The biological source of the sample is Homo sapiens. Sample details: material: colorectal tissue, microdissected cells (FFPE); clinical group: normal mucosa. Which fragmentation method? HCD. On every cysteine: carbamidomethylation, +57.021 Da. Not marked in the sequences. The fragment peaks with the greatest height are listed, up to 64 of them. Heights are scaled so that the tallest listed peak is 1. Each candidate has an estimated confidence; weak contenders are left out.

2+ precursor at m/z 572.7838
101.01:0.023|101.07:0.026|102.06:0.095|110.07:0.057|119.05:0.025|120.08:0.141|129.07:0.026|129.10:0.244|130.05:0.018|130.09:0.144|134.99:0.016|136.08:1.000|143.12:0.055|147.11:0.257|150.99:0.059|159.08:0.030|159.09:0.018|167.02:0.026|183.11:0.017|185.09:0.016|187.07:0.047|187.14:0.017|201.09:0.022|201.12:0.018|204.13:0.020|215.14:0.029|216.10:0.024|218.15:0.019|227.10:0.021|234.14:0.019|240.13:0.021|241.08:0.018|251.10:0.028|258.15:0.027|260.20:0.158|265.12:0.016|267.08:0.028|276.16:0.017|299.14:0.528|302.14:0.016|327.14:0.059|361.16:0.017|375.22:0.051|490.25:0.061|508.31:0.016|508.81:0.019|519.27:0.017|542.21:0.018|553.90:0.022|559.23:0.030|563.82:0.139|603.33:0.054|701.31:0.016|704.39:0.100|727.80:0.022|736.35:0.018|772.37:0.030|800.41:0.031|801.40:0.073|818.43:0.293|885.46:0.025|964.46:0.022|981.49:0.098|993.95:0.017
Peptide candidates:
- YYNTIDDLK, 0.99
PTMs: none
Molecular formula: C52H77N11O18
Theoretical neutral mass: 1143.5448 Da
Explained intensity: 70%
Bonds covered: 8 of 8
Residues the ladder does not order: none
Marked peaks: 129.10 = y1-H2O, 130.09 = y1-NH3, 136.08 = imm. Y, 147.11 = y1, 187.14 = internal TI-CO, 215.14 = internal TI, 216.10 = internal NT, 260.20 = y2, 299.14 = a2, 327.14 = b2, 375.22 = y3, 490.25 = y4, 603.33 = y5, 704.39 = y6, 800.41 = y7-H2O, 801.40 = y7-NH3, 818.43 = y7, 964.46 = y8-NH3, 981.49 = y8